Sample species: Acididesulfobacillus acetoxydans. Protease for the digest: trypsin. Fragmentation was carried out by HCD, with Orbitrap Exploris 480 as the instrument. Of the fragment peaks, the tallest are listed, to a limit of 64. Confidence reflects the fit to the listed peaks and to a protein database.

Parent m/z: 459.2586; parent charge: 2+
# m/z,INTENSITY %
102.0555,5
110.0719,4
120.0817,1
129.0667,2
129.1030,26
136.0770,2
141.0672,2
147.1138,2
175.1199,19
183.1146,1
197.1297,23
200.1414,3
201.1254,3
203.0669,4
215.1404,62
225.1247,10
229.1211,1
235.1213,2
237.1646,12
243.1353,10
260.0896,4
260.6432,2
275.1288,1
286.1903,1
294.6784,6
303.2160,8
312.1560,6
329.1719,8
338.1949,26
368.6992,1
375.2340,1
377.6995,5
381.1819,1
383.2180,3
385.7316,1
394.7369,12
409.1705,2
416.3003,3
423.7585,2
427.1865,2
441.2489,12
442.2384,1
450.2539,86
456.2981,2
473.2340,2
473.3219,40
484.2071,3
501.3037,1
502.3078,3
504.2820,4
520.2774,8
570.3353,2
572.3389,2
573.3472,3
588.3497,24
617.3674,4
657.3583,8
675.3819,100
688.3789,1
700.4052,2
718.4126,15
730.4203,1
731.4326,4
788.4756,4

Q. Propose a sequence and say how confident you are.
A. ELSDGLKR (very strong)

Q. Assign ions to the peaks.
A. [(102.0555, "a1"), (175.1199, "y1"), (183.1146, "internal-LS-H2O"), (201.1254, "internal-LS"), (203.0669, "internal-SD"), (215.1404, "a2"), (225.1247, "b2-H2O"), (237.1646, "y4 2+"), (243.1353, "b2"), (260.0896, "internal-SDG"), (286.1903, "y2-NH3"), (294.6784, "y5 2+"), (303.2160, "y2"), (312.1560, "b3-H2O"), (338.1949, "y6 2+"), (385.7316, "y7-H2O 2+"), (394.7369, "y7 2+"), (416.3003, "y3"), (427.1865, "b4-H2O"), (450.2539, "precursor-H2O 2+"), (456.2981, "y4-NH3"), (473.3219, "y4"), (484.2071, "b5-H2O"), (570.3353, "y5-H2O"), (588.3497, "y5"), (675.3819, "y6")]